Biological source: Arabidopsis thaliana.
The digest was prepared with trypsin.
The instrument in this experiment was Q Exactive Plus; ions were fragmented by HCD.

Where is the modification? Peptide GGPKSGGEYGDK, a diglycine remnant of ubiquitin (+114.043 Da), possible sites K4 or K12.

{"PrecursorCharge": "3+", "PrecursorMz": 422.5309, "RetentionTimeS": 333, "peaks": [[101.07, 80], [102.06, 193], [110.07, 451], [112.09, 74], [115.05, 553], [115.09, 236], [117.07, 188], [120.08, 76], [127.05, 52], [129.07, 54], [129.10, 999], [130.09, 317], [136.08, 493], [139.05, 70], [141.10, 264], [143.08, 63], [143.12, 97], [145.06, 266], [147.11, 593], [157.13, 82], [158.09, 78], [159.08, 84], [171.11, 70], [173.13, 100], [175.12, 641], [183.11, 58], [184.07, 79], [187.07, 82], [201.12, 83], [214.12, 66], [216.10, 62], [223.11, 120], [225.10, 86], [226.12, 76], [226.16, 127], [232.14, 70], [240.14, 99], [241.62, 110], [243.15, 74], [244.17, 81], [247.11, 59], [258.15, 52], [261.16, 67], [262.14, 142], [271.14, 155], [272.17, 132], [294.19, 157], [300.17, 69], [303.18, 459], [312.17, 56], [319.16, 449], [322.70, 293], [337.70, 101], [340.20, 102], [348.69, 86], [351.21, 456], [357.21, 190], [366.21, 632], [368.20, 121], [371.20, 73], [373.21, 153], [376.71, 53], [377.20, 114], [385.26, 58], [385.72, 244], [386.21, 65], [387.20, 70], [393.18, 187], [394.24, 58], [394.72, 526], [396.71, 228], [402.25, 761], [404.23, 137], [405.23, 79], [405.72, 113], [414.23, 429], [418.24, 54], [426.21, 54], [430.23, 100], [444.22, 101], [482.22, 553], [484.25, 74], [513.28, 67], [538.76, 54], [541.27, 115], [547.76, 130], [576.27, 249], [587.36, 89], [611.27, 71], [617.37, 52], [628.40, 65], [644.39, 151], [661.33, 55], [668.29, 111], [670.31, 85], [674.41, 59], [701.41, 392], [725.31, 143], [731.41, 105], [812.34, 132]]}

The modification is placed on K4, which gives GGPK[GG]SGGEYGDK. Ion evidence (y1 at 147.11, y3 at 319.16 and y4 at 482.22) fits K4, not K12.

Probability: 99%
Explained peaks: y1-H2O (129.10), y1 (147.11), y4 (482.22), b2 (115.05), immonium Y (136.08), y3 (319.16), y1-NH3 (130.09), y10++ (576.27), immonium E (102.06), b5++ (271.14), y7 (725.31), y2 (262.14), y8 (812.34), b5 (541.27), y6 (668.29), y4++ (241.62), internal K[GG]SGG (444.22), internal GPK[GG]S (484.25), y5 (611.27), internal K[GG]SG (387.20)